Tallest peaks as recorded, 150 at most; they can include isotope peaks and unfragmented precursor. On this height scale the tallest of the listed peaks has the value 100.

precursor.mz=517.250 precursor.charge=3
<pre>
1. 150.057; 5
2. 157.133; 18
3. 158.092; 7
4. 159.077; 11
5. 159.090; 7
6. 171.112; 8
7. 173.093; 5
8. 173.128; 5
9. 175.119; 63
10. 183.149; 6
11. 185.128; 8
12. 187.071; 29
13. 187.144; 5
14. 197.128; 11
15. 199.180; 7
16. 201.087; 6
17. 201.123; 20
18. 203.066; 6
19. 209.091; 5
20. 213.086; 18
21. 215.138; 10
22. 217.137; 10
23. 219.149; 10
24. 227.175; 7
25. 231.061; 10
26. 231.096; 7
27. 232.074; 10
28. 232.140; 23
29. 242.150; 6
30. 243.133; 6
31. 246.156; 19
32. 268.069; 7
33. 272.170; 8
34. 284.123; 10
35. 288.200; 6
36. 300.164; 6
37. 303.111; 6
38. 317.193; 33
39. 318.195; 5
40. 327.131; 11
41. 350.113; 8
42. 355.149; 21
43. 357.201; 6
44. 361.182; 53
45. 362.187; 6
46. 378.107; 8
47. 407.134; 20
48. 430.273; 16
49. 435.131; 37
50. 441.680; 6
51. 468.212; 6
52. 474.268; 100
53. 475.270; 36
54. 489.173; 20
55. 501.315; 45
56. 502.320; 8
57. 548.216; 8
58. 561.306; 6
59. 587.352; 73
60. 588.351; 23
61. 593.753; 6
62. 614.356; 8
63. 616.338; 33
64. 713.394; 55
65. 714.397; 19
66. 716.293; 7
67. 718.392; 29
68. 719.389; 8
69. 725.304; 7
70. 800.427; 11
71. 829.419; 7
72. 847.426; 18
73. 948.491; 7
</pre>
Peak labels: y2 +RG at 232.140, y3 +E at 361.182, y4 +L at 474.268, y5 +L at 587.352, y6 +M at 718.392, y7 +E at 847.426, y8 +T at 948.491, b2 +AD at 187.071, b5 +AC(cam)A at 489.173, y7-H2O at 829.419, a2 at 159.077, internal AC(cam)A at 303.111, y3 M+1 at 362.187, y4 M+1 at 475.270, y5 M+1 at 588.351, y6 M+1 at 719.389
Sequence: ADAC(cam)ALTEMLLERG (confidence 99%)
Modified residues: carbamidomethylation on C4 | Elemental formula: C63H108N18O23S2 | Monoisotopic mass: 1548.7276 Da | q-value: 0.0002 | From protein: HTH-type transcriptional regulator BetI (betI, Q5LUG8) | Protein positions: 180-193 | Taxon: Ruegeria pomeroyi

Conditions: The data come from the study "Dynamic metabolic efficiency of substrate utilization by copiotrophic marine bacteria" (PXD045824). The study's record names Alteromonas macleodii and Ruegeria pomeroyi DSS-3. Digestion was done with trypsin. Spectrometer: Orbitrap Fusion.